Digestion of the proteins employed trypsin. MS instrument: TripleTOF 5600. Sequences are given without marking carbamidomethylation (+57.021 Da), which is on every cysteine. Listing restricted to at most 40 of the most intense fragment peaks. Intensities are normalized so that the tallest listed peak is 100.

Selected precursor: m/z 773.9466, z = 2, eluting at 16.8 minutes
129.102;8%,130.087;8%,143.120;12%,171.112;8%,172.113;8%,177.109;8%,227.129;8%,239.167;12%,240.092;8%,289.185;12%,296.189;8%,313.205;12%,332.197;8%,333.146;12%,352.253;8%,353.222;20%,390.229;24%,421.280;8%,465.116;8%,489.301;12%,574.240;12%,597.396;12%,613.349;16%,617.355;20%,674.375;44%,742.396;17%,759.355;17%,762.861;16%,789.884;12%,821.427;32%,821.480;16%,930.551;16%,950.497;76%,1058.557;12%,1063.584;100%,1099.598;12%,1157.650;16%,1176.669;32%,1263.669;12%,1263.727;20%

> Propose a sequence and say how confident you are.
AVLSLLEFGQVTAAK [near certain, 99%]

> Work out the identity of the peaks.
289.19 = y3+; 390.23 = y4+; 489.30 = y5+; 617.36 = y6+; 674.38 = y7+; 950.50 = y9+; 1063.58 = y10+; 1176.67 = y11+; 171.11 = b2+; 597.40 = b6+; 1157.65 = b11+; 129.10 = y1-H2O+; 130.09 = y1-NH3+; 353.22 = b4-H2O+; 143.12 = a2+

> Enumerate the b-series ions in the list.
b2, b6 and b11.

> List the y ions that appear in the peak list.
y3, y4, y5, y6, y7, y9, y10 and y11.

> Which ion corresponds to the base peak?
mz=1063.584; ion=y10+; description=the last 10 residues (LEFGQVTAAK), charge 1+